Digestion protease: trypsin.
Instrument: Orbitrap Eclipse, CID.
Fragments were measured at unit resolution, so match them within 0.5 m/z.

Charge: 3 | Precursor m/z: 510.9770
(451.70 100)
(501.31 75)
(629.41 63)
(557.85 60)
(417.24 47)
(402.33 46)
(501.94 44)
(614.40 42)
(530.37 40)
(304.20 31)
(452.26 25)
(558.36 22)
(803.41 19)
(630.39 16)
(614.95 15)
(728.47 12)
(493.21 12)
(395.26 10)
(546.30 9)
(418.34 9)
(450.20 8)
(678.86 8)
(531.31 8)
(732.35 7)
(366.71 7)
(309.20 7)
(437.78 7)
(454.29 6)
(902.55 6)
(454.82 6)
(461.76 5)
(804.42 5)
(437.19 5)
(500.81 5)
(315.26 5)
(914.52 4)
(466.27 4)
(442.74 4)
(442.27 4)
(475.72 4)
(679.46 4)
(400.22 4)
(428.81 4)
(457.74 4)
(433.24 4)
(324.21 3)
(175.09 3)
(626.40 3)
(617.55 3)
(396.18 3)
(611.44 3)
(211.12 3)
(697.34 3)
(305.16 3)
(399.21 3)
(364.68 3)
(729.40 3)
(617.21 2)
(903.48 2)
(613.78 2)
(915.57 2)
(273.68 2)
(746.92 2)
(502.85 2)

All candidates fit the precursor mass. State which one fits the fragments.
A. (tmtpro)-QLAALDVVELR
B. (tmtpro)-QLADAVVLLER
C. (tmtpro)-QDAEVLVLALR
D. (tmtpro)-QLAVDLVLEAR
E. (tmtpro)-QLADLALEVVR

B
In terms of matched b and y ions, the counts are 9 for A, 18 for B, 2 for C, 7 for D and 11 for E.

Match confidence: 99%
Fragment annotation:
* 175.09 = y1
* 304.20 = y2
* 417.24 = y3
* 530.37 = y4
* 629.41 = y5
* 315.26 = y5^2
* 728.47 = y6
* 914.52 = y8
* 457.74 = y8^2
* 493.21 = y9^2
* 433.24 = b1
* 546.30 = b2
* 732.35 = b4
* 803.41 = b5
* 402.33 = b5^2
* 902.55 = b6
* 451.70 = b6^2
* 501.31 = b7^2
* 557.85 = b8^2
* 614.40 = b9^2
* 678.86 = b10^2
* 399.21 = y3-18
* 418.34 = y3 iso1
* 531.31 = y4 iso1
* 630.39 = y5 iso1
* 729.40 = y6 iso1
* 804.42 = b5 iso1
* 903.48 = b6 iso1
* 915.57 = y8 iso1